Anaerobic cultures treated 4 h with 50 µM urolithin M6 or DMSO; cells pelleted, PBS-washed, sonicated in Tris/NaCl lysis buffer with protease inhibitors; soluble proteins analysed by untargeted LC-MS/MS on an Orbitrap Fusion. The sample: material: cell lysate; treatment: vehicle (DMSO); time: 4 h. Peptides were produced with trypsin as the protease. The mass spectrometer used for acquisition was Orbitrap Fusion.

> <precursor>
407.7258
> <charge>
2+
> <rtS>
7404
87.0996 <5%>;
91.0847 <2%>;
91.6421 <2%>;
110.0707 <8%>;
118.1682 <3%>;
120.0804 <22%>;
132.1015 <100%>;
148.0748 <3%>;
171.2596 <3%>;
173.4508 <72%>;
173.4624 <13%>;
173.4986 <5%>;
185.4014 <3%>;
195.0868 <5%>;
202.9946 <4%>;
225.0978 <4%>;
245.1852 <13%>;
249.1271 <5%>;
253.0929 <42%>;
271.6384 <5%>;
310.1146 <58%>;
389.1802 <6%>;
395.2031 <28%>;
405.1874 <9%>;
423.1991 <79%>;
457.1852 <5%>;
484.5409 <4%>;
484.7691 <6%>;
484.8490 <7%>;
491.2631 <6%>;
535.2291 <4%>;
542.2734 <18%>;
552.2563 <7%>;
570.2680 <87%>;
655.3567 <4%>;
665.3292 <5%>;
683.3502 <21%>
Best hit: DHGIFLL
Confidence: near certain, 99%
Alternatives: none found
From protein: Aspartate--ammonia ligase (asnA, C0D584) | Residues: 362-368 | Taxon: [Clostridium] asparagiforme
Peak annotations: immonium H at 110.0707, immonium F at 120.0804, y1 at 132.1015, internal-HG at 195.0868, a2 at 225.0978, y2 at 245.1852, b2 at 253.0929, b3 at 310.1146, a4 at 395.2031, b4-H2O at 405.1874, b4 at 423.1991, a5 at 542.2734, b5-H2O at 552.2563, b5 at 570.2680, a6 at 655.3567, b6 at 683.3502